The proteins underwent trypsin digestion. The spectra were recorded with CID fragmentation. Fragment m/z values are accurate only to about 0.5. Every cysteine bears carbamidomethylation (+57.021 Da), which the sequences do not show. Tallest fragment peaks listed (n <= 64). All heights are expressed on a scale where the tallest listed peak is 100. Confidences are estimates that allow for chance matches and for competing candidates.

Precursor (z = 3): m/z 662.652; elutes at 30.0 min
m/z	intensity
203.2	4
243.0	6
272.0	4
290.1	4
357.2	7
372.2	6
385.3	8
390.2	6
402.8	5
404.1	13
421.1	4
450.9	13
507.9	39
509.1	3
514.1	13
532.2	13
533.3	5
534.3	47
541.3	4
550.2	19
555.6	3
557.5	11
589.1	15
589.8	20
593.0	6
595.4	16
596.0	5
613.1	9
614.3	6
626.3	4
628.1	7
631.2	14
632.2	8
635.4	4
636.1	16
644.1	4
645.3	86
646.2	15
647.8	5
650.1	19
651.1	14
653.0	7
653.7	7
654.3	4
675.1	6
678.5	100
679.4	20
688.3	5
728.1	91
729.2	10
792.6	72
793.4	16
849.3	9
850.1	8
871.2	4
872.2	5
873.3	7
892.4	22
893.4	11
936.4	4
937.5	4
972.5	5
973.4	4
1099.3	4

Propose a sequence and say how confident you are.
SDSLEVGNAVNPKPSDNDK 0.99

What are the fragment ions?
[(675.1, "y6"), (450.9, "y8++"), (507.9, "y9++"), (557.5, "y10++"), (650.1, "y12++"), (678.5, "y13++"), (728.1, "y14++"), (792.6, "y15++"), (849.3, "y16++"), (892.4, "y17++"), (595.4, "y17+++"), (203.2, "b2"), (290.1, "b3"), (532.2, "b5"), (631.2, "b6"), (688.3, "b7"), (873.3, "b9"), (972.5, "b10"), (272.0, "b3-H2O"), (385.3, "b4-H2O"), (514.1, "b5-H2O"), (533.3, "b5 isotope"), (973.4, "b10 isotope")]